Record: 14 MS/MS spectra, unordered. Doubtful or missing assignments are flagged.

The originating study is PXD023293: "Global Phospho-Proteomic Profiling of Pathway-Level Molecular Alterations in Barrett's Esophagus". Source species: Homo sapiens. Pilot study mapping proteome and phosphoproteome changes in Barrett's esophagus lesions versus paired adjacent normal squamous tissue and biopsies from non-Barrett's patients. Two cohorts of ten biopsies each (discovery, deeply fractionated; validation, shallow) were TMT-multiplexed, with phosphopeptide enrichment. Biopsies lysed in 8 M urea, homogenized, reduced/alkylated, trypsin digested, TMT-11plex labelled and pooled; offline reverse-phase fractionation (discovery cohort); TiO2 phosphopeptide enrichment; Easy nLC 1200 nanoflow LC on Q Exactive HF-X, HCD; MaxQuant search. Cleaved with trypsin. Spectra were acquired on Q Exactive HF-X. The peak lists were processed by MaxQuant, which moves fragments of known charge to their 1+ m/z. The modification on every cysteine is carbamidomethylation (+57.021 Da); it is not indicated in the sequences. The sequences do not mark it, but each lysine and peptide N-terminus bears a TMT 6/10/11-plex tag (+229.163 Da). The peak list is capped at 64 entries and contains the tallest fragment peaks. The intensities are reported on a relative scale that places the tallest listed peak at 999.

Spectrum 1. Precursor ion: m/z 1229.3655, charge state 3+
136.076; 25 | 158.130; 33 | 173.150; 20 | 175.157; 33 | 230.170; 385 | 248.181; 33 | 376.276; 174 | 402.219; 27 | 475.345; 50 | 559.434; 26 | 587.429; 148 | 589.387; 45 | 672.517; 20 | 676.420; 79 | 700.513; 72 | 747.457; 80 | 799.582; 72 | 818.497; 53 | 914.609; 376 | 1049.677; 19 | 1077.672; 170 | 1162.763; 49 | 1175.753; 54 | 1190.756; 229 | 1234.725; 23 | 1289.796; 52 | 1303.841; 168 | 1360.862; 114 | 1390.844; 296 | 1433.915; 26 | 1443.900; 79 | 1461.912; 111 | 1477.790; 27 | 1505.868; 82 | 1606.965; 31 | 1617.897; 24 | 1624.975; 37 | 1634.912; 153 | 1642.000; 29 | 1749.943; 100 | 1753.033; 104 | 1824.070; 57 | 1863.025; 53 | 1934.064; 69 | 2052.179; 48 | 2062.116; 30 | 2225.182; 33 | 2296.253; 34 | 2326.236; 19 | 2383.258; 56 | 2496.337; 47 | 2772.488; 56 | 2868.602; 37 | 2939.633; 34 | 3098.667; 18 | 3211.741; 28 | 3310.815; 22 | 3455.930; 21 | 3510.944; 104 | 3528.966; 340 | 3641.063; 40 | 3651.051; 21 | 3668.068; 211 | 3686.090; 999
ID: KLVDYILGTYQAIDEDTNKAASNVK
Chance of being right: 99%
Mods: only the fixed ones; Calculated monoisotopic mass: 3685.0750 Da; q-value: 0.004; Observed mass: 3685.075 Da
Interpreted peaks: 376.276 is y1, 475.345 is y2, 589.387 is y3, 676.420 is y4, 747.457 is y5, 818.497 is y6, 1175.753 is y7, 1289.796 is y8, 1390.844 is y9, 1505.868 is y10, 1634.912 is y11, 1749.943 is y12, 1863.025 is y13, 1934.064 is y14, 2062.116 is y15, 2225.182 is y16, 2326.236 is y17, 2383.258 is y18, 2496.337 is y19, 2772.488 is y21, 587.429 is b1, 700.513 is b2, 799.582 is b3, 914.609 is b4, 1077.672 is b5, 1190.756 is b6, 1303.841 is b7, 1360.862 is b8, 1461.912 is b9, 1624.975 is b10, 1753.033 is b11, 1824.070 is b12, 2052.179 is b14, 2296.253 is b16, 2868.602 is b19, 2939.633 is b20, 3211.741 is b23, 3310.815 is b24, 1617.897 is y11-NH3, 1443.900 is b9-H2O, 1606.965 is b10-H2O, 559.434 is a1, 672.517 is a2, 1049.677 is a5, 1162.763 is a6, 1433.915 is a9, 3686.090 is parent, 136.076 is Y immonium, 230.170 is whole tag

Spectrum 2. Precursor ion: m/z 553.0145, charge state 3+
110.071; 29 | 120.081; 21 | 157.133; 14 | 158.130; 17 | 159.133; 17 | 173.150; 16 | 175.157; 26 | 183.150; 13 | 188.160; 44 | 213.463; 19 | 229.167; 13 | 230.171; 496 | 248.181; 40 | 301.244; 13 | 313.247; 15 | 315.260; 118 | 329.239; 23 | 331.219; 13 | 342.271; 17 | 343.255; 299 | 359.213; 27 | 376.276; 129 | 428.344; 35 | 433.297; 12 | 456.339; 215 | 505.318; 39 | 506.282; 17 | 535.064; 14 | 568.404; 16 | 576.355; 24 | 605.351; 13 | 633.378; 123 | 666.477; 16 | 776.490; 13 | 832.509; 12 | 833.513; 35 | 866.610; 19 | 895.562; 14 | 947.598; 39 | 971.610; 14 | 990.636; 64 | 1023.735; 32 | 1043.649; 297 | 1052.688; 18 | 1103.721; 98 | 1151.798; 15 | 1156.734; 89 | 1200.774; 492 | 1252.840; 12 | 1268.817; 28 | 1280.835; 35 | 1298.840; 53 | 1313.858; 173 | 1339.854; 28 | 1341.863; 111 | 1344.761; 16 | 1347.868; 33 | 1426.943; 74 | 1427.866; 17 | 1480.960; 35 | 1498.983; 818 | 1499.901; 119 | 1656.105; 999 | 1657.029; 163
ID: EFVTAFKK
Chance of being right: 90%
Mods: only the fixed ones; Calculated monoisotopic mass: 1656.0219 Da; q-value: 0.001; Observed mass: 1656.022 Da
Interpreted peaks: 376.276 is y1, 1052.688 is y5, 359.213 is b1, 506.282 is b2, 605.351 is b3, 331.219 is a1, 1657.029 is parent, 120.081 is F immonium, 230.171 is whole tag

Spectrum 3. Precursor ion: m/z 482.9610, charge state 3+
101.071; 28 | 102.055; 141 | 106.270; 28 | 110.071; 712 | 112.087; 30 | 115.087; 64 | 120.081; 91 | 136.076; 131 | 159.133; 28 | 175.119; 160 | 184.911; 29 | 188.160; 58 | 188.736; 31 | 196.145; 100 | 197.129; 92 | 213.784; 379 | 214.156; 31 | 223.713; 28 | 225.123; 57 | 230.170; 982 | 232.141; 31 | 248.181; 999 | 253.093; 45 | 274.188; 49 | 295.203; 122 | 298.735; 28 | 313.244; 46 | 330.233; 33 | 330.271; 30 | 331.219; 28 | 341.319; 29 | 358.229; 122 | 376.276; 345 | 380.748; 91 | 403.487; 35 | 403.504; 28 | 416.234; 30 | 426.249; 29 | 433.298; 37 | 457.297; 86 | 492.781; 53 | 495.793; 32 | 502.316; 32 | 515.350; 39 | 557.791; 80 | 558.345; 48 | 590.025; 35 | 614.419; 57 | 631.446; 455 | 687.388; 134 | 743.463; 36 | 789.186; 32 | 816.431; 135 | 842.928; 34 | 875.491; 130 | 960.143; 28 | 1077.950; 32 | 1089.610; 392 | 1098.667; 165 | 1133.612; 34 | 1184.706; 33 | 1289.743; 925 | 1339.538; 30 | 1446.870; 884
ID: QVTEEVRK
Chance of being right: 99%
Mods: only the fixed ones; Calculated monoisotopic mass: 1445.8608 Da; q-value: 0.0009; Observed mass: 1445.861 Da
Interpreted peaks: 376.276 is y1, 631.446 is y3, 380.748 is y4^2+, 495.793 is y6^2+, 358.229 is b1, 457.297 is b2, 558.345 is b3, 687.388 is b4, 816.431 is b5, 515.350 is y2-NH3, 614.419 is y3-NH3, 743.463 is y4-NH3, 330.233 is a1, 1446.870 is parent, 101.071 is Q immonium, 102.055 is E immonium, 112.087 is R-NH3 immonium, 230.170 is whole tag

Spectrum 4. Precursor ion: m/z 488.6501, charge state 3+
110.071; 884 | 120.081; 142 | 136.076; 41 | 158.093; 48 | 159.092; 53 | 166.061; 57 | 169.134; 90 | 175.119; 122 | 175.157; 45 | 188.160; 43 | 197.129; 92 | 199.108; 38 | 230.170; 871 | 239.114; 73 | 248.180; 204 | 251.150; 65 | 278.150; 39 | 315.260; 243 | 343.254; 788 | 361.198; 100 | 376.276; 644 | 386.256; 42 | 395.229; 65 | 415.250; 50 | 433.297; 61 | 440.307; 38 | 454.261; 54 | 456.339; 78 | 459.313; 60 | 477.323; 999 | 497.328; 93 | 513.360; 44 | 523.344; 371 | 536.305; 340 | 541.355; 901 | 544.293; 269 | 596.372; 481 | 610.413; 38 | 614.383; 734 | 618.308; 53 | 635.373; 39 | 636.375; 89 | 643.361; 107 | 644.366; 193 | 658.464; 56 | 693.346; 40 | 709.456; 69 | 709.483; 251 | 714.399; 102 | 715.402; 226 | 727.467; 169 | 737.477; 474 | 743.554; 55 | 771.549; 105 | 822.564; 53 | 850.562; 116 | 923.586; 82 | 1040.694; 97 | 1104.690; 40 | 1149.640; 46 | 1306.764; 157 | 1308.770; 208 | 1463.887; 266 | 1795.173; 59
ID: IPTPVIHTK
Chance of being right: 99%
Mods: only the fixed ones; Calculated monoisotopic mass: 1462.9277 Da; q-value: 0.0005; Observed mass: 1462.928 Da
Interpreted peaks: 376.276 is y1, 477.323 is y2, 614.383 is y3, 727.467 is y4, 923.586 is y6, 343.254 is b1, 440.307 is b2, 541.355 is b3, 737.477 is b5, 850.562 is b6, 459.313 is y2-H2O, 596.372 is y3-H2O, 709.456 is y4-H2O, 523.344 is b3-H2O, 315.260 is a1, 513.360 is a3, 709.483 is a5, 822.564 is a6, 169.134 is int(PV-CO), 197.129 is int(PV), 199.108 is int(PT), 239.114 is int(HT), 251.150 is int(IH), 395.229 is int(PTPV), 110.071 is H immonium, 230.170 is whole tag

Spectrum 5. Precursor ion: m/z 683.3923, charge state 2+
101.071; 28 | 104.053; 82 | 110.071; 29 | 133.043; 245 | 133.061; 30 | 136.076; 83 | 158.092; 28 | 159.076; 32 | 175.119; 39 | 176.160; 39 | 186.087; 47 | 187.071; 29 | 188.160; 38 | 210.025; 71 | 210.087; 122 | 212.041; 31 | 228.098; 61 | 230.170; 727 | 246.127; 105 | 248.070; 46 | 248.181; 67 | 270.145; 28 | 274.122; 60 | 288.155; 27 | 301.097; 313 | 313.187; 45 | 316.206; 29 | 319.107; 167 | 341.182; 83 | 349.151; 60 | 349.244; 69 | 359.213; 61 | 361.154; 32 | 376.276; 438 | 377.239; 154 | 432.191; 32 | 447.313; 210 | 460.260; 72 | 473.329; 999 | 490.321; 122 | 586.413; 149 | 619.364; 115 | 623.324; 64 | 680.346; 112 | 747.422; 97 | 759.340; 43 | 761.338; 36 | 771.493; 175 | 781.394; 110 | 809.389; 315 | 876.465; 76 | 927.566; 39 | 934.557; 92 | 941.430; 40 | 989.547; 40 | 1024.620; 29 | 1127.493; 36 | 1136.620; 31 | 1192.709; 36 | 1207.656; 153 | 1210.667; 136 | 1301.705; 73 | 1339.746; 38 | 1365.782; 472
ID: FIENQEK
Chance of being right: 85%
Not ruled out: other (15%)
Mods: only the fixed ones; Calculated monoisotopic mass: 1364.7706 Da; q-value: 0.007; Observed mass: 1364.770 Da
Interpreted peaks: 376.276 is y1, 747.422 is y4, 876.465 is y5, 989.547 is y6, 377.239 is b1, 490.321 is b2, 619.364 is b3, 349.244 is a1, 1365.782 is parent, 101.071 is Q immonium, 230.170 is whole tag

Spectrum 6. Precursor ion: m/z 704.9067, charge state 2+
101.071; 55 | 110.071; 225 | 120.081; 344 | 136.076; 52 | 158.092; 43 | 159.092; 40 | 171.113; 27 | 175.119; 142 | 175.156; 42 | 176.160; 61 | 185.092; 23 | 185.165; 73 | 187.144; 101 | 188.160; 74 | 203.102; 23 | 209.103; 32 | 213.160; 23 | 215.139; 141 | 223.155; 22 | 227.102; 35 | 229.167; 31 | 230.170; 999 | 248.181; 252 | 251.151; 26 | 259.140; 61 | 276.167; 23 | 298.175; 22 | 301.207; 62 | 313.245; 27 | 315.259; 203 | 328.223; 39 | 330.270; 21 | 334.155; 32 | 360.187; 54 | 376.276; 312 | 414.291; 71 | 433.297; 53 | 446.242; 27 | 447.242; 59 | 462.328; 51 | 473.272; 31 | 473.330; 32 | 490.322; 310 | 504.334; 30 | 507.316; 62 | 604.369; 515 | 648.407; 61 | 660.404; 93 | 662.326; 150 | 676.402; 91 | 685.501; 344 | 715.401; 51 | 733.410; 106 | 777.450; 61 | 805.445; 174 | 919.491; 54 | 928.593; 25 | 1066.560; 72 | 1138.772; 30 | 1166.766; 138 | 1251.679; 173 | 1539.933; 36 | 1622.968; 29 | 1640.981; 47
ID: LFWEPMK
Chance of being right: 99%
Mods: only the fixed ones; Calculated monoisotopic mass: 1407.7990 Da; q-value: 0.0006; Observed mass: 1407.799 Da
Interpreted peaks: 376.276 is y1, 507.316 is y2, 604.369 is y3, 733.410 is y4, 919.491 is y5, 1066.560 is y6, 490.322 is b2, 676.402 is b3, 805.445 is b4, 715.401 is y4-H2O, 315.259 is a1, 462.328 is a2, 648.407 is a3, 777.450 is a4, 120.081 is F immonium, 159.092 is W immonium, 230.170 is whole tag

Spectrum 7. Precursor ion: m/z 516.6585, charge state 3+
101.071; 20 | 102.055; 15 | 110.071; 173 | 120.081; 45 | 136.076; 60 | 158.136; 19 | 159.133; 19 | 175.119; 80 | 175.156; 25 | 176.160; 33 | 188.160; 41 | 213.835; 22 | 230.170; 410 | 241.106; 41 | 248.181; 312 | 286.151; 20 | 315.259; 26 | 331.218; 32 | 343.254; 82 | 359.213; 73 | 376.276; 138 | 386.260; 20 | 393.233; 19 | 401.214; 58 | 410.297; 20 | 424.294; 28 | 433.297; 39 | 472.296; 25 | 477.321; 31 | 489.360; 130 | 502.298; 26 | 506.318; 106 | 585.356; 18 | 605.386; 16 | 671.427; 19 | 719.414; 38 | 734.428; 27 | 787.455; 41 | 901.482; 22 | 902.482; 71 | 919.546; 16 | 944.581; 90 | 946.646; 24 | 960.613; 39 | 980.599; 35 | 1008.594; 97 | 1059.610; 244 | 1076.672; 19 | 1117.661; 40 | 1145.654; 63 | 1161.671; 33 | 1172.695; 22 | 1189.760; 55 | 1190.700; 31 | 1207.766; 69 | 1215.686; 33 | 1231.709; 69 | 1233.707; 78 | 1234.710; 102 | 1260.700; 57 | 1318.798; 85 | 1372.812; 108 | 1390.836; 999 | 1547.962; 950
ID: ELKDDLK
Chance of being right: 90%
Mods: only the fixed ones; Calculated monoisotopic mass: 1546.9539 Da; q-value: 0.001; Observed mass: 1546.954 Da
Interpreted peaks: 376.276 is y1, 489.360 is y2, 719.414 is y4, 1076.672 is y5, 1189.760 is y6, 359.213 is b1, 472.296 is b2, 944.581 is b4, 1059.610 is b5, 1172.695 is b6, 331.218 is a1, 1547.962 is parent, 102.055 is E immonium, 230.170 is whole tag

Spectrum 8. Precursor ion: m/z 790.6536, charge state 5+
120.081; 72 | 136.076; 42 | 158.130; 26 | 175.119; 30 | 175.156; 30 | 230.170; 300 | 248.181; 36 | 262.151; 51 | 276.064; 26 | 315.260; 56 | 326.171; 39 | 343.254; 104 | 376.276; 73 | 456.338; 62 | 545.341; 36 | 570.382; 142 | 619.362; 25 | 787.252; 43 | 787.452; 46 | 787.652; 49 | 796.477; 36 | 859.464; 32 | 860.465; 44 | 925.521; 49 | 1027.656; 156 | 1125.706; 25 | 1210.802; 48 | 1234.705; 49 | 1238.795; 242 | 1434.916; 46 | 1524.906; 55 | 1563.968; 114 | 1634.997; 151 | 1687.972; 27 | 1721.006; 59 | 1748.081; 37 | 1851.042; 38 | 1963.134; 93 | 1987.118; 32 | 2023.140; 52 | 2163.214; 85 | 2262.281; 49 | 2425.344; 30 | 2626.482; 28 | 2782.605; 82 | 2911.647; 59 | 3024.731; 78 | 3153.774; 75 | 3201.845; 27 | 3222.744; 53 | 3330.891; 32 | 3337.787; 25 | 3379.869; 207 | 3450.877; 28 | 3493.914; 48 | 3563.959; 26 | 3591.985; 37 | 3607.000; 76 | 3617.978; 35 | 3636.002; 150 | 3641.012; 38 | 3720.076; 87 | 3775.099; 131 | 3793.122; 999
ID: ILNPEEIEKYVAEIEKEKEENEK
Chance of being right: 99%
Mods: only the fixed ones; Calculated monoisotopic mass: 3948.2321 Da; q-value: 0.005; Observed mass: 3948.232 Da
Interpreted peaks: 376.276 is y1, 619.362 is y3, 1234.705 is y6, 1721.006 is y8, 1963.134 is y10, 2163.214 is y12, 2262.281 is y13, 2425.344 is y14, 2782.605 is y15, 2911.647 is y16, 3024.731 is y17, 3153.774 is y18, 3379.869 is y20, 3493.914 is y21, 3607.000 is y22, 343.254 is b1, 456.338 is b2, 570.382 is b3, 796.477 is b5, 925.521 is b6, 1524.906 is b9, 1687.972 is b10, 1987.118 is b13, 3201.845 is b19, 3330.891 is b20, 315.260 is a1, 787.252 is parent-NH3^5+, 136.076 is Y immonium, 230.170 is whole tag, 787.452 is parent-NH3^5+ isotope, 787.652 is parent-NH3^5+ 2nd isotope

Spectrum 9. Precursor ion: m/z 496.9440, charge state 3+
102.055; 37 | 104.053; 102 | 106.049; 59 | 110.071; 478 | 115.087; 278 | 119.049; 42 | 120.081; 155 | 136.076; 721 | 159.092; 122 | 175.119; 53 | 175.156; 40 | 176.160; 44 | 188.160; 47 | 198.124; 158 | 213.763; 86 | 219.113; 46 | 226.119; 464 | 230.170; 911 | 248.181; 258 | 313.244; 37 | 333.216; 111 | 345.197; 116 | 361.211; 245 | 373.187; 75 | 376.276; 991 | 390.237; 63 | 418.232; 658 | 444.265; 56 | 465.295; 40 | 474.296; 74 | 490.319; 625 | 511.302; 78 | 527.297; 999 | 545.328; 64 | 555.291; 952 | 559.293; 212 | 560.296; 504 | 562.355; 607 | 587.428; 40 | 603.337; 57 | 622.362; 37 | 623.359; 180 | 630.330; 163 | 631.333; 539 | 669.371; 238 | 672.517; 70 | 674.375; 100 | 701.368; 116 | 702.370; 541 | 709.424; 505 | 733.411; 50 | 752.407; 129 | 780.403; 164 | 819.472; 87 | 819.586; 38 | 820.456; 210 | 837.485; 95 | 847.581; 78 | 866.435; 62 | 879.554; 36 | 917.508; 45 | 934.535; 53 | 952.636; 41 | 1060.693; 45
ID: MGHPQFWK
Chance of being right: 99%
Mods: only the fixed ones; Calculated monoisotopic mass: 1487.8113 Da; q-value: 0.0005; Observed mass: 1487.810 Da
Interpreted peaks: 376.276 is y1, 562.355 is y2, 709.424 is y3, 837.485 is y4, 934.535 is y5, 361.211 is b1, 418.232 is b2, 555.291 is b3, 780.403 is b5, 545.328 is y2-NH3, 819.472 is y4-H2O, 820.456 is y4-NH3, 917.508 is y5-NH3, 333.216 is a1, 390.237 is a2, 527.297 is a3, 752.407 is a5, 198.124 is int(PQ-CO), 226.119 is int(PQ), 373.187 is int(PQF), 104.053 is M immonium, 110.071 is H immonium, 120.081 is F immonium, 159.092 is W immonium, 230.170 is whole tag

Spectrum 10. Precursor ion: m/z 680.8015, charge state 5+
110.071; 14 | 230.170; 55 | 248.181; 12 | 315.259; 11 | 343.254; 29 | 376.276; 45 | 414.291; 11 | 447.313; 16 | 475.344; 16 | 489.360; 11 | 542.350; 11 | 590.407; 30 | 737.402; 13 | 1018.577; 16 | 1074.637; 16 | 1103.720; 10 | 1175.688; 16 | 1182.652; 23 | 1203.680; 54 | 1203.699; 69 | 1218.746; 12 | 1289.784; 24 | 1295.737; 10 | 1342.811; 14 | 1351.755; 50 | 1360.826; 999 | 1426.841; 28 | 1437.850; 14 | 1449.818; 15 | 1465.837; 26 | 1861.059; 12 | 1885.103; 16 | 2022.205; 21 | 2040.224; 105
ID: KAEEEHLGILGPQLHADVGDKVK
Chance of being right: 90%
Mods: only the fixed ones; Calculated monoisotopic mass: 3398.9697 Da; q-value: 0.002; Observed mass: 3398.971 Da
Interpreted peaks: 376.276 is y1, 475.344 is y2, 1103.720 is y6, 1218.746 is y7, 1289.784 is y8, 1426.841 is y9, 1182.652 is b6, 1295.737 is b7, 1465.837 is b9, 1861.059 is b13, 1437.850 is a9, 110.071 is H immonium, 230.170 is whole tag

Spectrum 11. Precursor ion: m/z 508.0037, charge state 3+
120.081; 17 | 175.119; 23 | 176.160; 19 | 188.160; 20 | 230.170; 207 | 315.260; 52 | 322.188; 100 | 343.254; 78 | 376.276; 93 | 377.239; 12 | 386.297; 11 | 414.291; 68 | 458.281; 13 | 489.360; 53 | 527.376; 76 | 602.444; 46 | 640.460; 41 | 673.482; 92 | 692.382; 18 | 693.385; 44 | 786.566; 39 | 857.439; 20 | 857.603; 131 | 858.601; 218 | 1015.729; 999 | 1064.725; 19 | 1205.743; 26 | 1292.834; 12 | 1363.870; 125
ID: IDFALKK
Chance of being right: 50%
Not ruled out: DLAFKLK (40%)
More than one sequence is compatible with the scan.
Observed mass: 1520.989 Da
Interpreted peaks (top candidate): 376.276 is y1, 1064.725 is y5, 343.254 is b1, 458.281 is b2, 315.260 is a1, 120.081 is F immonium, 230.170 is whole tag

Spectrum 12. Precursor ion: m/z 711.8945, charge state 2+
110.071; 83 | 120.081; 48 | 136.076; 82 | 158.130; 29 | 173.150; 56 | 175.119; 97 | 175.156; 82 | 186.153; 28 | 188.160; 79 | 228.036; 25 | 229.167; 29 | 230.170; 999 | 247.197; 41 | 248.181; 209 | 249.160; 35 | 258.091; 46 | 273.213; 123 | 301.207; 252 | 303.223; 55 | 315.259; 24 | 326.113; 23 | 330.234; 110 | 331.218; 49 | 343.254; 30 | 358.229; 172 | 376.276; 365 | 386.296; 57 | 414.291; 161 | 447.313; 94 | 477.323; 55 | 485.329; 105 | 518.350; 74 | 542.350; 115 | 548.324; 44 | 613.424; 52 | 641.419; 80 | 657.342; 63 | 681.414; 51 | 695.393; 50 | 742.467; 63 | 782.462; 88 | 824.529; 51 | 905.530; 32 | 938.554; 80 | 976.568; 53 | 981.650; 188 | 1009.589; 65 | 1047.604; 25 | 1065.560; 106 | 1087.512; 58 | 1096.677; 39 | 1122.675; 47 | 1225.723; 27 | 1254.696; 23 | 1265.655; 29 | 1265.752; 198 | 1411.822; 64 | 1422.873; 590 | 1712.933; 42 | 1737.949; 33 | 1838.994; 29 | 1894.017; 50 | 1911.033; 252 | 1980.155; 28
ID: QPCIFGDK
Chance of being right: 90%
Mods: only the fixed ones; Calculated monoisotopic mass: 1421.7743 Da; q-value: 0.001; Observed mass: 1421.774 Da
Interpreted peaks: 376.276 is y1, 548.324 is y3, 695.393 is y4, 1065.560 is y7, 358.229 is b1, 330.234 is a1, 120.081 is F immonium, 230.170 is whole tag

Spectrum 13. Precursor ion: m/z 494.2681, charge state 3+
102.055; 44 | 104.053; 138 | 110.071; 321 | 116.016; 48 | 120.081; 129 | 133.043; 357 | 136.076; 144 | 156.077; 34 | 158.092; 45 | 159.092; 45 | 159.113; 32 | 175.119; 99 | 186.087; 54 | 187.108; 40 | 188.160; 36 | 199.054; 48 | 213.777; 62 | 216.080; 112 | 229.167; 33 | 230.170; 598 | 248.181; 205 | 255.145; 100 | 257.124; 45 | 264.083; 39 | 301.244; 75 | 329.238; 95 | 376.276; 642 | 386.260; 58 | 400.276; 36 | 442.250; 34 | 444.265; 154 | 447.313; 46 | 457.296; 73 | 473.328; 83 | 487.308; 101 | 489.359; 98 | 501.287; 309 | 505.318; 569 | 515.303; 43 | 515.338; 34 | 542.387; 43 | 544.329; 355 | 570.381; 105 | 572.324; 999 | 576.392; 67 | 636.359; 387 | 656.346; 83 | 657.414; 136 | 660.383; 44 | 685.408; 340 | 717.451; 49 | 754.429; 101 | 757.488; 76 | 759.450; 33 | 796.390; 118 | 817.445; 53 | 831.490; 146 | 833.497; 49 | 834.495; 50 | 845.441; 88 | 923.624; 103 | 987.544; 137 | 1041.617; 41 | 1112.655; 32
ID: VDGALCMEK
Chance of being right: 99%
Mods: only the fixed ones; Calculated monoisotopic mass: 1479.7831 Da; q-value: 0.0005; Observed mass: 1479.782 Da
Interpreted peaks: 376.276 is y1, 505.318 is y2, 636.359 is y3, 796.390 is y4, 329.238 is b1, 444.265 is b2, 501.287 is b3, 572.324 is b4, 685.408 is b5, 845.441 is b6, 487.308 is y2-H2O, 301.244 is a1, 544.329 is a4, 657.414 is a5, 817.445 is a6, 102.055 is E immonium, 104.053 is M immonium, 133.043 is C(cam) immonium, 230.170 is whole tag

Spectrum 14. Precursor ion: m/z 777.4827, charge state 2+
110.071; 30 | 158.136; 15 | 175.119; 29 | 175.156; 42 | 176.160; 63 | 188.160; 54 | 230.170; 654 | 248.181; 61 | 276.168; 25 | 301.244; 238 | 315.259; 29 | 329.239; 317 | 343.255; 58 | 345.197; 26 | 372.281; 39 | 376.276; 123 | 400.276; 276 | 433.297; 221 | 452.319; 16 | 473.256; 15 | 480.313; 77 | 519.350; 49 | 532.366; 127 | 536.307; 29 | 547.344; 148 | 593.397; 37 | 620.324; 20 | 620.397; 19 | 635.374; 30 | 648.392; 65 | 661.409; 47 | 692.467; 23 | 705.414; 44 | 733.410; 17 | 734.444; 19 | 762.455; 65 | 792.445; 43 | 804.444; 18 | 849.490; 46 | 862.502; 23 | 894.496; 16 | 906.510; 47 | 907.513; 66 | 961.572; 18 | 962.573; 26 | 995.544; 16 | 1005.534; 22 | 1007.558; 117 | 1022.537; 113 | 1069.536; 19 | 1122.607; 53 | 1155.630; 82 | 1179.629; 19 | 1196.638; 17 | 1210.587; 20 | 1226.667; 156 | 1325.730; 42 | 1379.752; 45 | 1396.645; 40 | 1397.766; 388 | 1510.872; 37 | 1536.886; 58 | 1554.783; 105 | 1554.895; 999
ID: LHIVQVVCK
Chance of being right: 90%
Mods: only the fixed ones; Calculated monoisotopic mass: 1552.9529 Da; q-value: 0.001; Observed mass: 1552.951 Da
Interpreted peaks: 376.276 is y1, 536.307 is y2, 635.374 is y3, 734.444 is y4, 862.502 is y5, 961.572 is y6, 343.255 is b1, 480.313 is b2, 593.397 is b3, 692.467 is b4, 315.259 is a1, 452.319 is a2, 110.071 is H immonium, 230.170 is whole tag